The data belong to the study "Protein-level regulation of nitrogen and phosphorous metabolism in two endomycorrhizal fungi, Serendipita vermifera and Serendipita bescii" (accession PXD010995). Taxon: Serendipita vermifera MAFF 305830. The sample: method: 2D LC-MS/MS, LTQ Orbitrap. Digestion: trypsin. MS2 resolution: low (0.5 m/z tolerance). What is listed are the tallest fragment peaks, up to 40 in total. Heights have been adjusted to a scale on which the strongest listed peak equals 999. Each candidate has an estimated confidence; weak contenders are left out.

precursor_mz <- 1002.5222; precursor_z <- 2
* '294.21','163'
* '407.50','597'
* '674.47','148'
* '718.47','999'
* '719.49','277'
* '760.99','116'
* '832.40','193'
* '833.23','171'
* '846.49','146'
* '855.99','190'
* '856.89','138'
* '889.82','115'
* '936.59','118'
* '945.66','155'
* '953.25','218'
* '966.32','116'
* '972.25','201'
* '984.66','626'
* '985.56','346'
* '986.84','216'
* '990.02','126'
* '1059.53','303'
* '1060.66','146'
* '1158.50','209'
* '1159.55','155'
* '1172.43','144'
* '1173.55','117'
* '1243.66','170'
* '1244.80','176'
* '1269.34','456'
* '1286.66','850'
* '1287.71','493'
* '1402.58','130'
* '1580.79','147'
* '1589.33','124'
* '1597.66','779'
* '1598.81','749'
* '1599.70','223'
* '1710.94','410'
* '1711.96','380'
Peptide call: [Carbamidomethyl]-VHLPVDQGGVLATENQNR (unlikely, 30%) / VH[Carbamidomethyl]LPVDQGGVLATENQNR (unlikely, 5%)
Positional isomers that this scan does not fully resolve.
Identified fragments (best match):
  832.40 y7
  945.66 y8
  1158.50 y11
  1286.66 y12
  1597.66 y15
  1710.94 y16
  855.99 y16^2
  294.21 b2
  718.47 b6
  846.49 b7
  1059.53 b10
  1243.66 b12
  1580.79 y15-17
  719.49 b6 iso1
  1060.66 b10 iso1
  1159.55 y11 iso1
  1287.71 y12 iso1
  1598.81 y15 iso1
  1711.96 y16 iso1